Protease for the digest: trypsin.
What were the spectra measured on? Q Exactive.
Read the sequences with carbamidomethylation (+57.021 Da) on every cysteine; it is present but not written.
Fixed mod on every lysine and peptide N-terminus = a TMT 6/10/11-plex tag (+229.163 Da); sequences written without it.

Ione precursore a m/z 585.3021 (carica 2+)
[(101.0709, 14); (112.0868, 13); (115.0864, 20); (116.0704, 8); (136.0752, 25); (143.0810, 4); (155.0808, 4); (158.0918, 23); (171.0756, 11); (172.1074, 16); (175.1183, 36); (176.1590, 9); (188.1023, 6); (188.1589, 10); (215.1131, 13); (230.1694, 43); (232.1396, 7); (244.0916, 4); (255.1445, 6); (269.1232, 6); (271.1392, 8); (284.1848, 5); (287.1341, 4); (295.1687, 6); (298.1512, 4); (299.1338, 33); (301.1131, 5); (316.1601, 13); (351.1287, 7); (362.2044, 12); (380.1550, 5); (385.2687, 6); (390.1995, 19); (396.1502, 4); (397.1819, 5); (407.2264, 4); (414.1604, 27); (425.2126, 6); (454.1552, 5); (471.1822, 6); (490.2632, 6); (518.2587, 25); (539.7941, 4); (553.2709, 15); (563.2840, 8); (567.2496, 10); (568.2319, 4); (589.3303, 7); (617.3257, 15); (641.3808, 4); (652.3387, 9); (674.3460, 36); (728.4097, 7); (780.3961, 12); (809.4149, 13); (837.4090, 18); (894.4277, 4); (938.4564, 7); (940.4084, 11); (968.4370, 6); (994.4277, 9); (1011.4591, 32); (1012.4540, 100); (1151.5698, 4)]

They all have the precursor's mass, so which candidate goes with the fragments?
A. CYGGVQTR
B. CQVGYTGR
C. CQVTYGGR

Candidate B. Count of matched b and y ions: 6 for A, 11 for B and 9 for C.

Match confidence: 0.99
Peak labels: 175.1183 y1 +R; 232.1396 y2 +G; 553.2709 y5 +GYT; 652.3387 y6 +V; 780.3961 y7 +Q; 390.1995 b1 +C; 518.2587 b2 +Q; 617.3257 b3 +V; 674.3460 b4 +G; 837.4090 b5 +Y; 938.4564 b6 +T; 158.0918 y1-NH3; 215.1131 y2-NH3; 316.1601 y3-NH3; 362.2044 a1; 490.2632 a2; 589.3303 a3; 809.4149 a5; 101.0709 imm(Q); 112.0868 imm(R-NH3); 136.0752 imm(Y); 230.1694 intact tag